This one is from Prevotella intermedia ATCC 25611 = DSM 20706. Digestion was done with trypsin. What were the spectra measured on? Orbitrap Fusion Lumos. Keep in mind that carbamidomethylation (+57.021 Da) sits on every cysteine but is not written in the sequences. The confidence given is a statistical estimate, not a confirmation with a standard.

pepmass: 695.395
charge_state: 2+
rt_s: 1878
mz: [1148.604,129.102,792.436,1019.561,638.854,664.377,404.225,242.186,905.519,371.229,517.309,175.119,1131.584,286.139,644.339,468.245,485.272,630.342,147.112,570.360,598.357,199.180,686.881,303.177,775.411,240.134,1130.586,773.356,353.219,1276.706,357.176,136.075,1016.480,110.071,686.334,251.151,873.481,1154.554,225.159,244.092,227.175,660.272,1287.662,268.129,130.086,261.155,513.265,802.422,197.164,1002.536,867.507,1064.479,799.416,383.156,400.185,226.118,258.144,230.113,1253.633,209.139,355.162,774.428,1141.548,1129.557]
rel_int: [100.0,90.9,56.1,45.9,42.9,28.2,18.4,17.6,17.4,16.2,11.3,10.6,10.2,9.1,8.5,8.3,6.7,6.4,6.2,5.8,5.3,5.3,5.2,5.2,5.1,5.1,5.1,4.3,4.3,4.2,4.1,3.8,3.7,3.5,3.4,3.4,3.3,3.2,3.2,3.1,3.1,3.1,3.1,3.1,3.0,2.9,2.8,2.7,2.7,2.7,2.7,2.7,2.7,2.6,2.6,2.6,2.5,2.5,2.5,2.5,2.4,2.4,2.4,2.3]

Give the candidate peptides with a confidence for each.
1. IKENIQFITQR: high, 99%

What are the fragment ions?
- 175.119: y1 +R
- 303.177: y2 +Q
- 404.225: y3 +T
- 517.309: y4 +I
- 664.377: y5 +F
- 792.436: y6 +Q
- 905.519: y7 +I
- 1019.561: y8 +N
- 1148.604: y9 +E
- 1276.706: y10 +K
- 638.854: y10^2
- 242.186: b2 +IK
- 371.229: b3 +E
- 485.272: b4 +N
- 598.357: b5 +I
- 873.481: b7 +QF
- 774.428: y6-H2O
- 775.411: y6-NH3
- 1002.536: y8-NH3
- 1130.586: y9-H2O
- 1131.584: y9-NH3
- 630.342: y10-NH3^2
- 225.159: b2-NH3
- 353.219: b3-H2O
- 468.245: b4-NH3
- 570.360: a5
- 686.881: parent-NH3^2
- 230.113: TQ internal
- 240.134: KE-H2O internal
- 244.092: EN internal
- 258.144: KE internal
- 357.176: ENI internal

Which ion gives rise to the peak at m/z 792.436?
m/z 792.436 = y6; the last 6 residues (QFITQR), charge 1+.

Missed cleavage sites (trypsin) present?
Cleavage did not occur after K2; the total is 1.